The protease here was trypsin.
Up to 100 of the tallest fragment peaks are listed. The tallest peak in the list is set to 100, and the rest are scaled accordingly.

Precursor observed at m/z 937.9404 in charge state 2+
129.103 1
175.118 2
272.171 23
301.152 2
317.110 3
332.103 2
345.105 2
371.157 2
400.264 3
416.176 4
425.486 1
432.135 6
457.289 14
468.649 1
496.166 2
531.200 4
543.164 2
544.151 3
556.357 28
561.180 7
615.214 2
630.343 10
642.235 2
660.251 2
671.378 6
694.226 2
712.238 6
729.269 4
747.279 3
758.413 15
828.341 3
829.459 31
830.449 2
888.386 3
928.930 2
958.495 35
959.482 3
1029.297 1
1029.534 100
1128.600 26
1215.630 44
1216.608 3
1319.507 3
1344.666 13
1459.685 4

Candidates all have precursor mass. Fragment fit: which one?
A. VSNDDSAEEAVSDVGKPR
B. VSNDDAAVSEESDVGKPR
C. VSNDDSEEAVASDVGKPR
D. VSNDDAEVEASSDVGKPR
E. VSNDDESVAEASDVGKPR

Which one? E, VSNDDESVAEASDVGKPR. Count of matched b and y ions: 13 for A, 13 for B, 16 for C, 13 for D and 20 for E.

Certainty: 0.99
Peak annotations: 175.118 [y1]; 272.171 [y2]; 301.152 [b3]; 317.110 [SND internal]; 345.105 [NDD internal]; 400.264 [y3]; 416.176 [b4]; 432.135 [SNDD internal]; 457.289 [y4]; 531.200 [b5]; 556.357 [y5]; 642.235 [b6-H2O]; 660.251 [b6]; 671.378 [y6]; 729.269 [b7-H2O]; 747.279 [b7]; 758.413 [y7]; 828.341 [b8-H2O]; 829.459 [y8]; 928.930 [parent-H2O++]; 958.495 [y9]; 1029.534 [y10]; 1128.600 [y11]; 1215.630 [y12]; 1319.507 [b13]; 1344.666 [y13]; 1459.685 [y14]